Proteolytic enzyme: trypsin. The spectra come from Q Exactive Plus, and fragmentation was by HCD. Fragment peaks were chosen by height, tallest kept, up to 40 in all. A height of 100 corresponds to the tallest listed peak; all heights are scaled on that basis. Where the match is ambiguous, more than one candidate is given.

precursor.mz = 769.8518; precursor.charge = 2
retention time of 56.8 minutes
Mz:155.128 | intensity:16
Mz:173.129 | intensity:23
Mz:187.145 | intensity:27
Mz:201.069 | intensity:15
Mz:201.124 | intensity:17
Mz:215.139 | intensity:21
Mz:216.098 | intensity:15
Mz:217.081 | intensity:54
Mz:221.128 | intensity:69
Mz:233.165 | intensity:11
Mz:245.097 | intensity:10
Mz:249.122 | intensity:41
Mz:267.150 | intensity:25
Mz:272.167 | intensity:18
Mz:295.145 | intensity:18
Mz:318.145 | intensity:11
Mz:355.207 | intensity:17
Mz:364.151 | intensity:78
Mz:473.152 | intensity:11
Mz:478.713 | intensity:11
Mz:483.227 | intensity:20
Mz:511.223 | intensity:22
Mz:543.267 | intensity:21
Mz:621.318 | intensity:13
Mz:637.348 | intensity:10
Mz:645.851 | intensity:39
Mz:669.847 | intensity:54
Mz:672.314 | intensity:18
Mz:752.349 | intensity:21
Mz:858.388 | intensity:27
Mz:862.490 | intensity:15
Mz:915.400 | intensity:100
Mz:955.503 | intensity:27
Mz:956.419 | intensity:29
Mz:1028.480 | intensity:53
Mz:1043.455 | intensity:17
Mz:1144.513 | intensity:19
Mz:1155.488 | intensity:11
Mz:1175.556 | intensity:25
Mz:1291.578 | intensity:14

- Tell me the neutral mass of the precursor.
  Using (m/z − 1.00728) × 2, the mass is 1537.689 Da.

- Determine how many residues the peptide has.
  Its length is 14 residues.

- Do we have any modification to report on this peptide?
  Affirmative: a heavy SILAC label on K14.

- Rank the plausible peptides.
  {"TDFFIGGEEGMAEK(+8)": "99%"}

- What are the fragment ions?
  [(155.128, "y1"), (217.081, "b2"), (267.150, "int. FF-CO"), (295.145, "int. FF"), (355.207, "y3"), (364.151, "b3"), (483.227, "a4"), (511.223, "b4"), (543.267, "y5"), (672.314, "y6"), (858.388, "y8"), (915.400, "y9"), (1028.480, "y10"), (1175.556, "y11")]

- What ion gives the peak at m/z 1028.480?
  The ion y10 accounts for m/z 1028.480: the last 10 residues (IGGEEGMAEK), charge 1+.

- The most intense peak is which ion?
  The signal at m/z 915.400 is annotated y9: the last 9 residues (GGEEGMAEK), charge 1+.

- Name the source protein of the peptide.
  Nuclear migration protein nudC (NUDC, Q9Y266), residues 40 to 53.